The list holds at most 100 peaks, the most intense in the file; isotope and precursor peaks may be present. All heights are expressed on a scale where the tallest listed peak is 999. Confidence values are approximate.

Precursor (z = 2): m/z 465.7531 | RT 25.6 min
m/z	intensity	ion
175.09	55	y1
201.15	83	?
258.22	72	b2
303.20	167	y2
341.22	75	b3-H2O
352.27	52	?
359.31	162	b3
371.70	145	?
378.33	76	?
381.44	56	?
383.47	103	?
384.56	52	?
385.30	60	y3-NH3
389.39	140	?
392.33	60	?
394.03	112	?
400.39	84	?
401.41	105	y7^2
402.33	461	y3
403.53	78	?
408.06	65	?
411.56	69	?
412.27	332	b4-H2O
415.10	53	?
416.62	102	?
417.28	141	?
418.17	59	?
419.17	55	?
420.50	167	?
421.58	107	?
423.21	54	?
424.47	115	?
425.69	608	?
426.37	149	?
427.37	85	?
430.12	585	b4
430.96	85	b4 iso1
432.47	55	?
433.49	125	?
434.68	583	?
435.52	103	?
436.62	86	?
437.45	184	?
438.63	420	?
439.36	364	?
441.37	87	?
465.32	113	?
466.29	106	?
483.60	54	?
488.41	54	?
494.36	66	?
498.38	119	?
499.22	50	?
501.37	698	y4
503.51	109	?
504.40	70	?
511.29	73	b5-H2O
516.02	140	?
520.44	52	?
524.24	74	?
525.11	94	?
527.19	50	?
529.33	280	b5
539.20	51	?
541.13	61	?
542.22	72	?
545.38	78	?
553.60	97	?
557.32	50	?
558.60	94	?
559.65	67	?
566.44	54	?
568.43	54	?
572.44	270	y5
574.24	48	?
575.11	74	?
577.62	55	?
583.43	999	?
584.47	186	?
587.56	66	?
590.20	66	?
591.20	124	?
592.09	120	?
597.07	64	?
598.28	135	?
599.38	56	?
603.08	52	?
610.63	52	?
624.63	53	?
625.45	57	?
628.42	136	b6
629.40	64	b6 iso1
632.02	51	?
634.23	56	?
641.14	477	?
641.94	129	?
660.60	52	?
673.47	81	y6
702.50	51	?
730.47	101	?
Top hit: (fo)-TQTAVVQR [probable]
Molecular formula: C38H67N13O14
Calculated monoisotopic mass: 929.4930 Da
Precursor error: -1.5 ppm
Matched intensity: 28%
Bonds covered: 7 of 7

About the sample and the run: Species listed for the study: Mus musculus and Rattus norvegicus. The sample: material: brain membrane fraction; treatment: affinity purification with anti-TAFA2; method: Orbitrap Elite, CID top10. Digested with trypsin. The data were collected using CID fragmentation. The fragment scans are low resolution (about ±0.5 m/z).